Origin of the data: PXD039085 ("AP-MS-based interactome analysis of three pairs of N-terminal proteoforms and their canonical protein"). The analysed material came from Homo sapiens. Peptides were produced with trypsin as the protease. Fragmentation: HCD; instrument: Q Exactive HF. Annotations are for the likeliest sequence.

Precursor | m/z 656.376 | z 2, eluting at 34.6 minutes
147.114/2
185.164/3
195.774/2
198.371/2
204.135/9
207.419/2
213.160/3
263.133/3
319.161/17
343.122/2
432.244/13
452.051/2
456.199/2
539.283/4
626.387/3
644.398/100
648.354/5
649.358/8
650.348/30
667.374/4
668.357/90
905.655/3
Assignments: {"147.114": "y1", "204.135": "y2", "319.161": "y3", "432.244": "y4"}
Interpretation: DLPTVQLLIDGK (medium)
Measured neutral mass: 1310.737 Da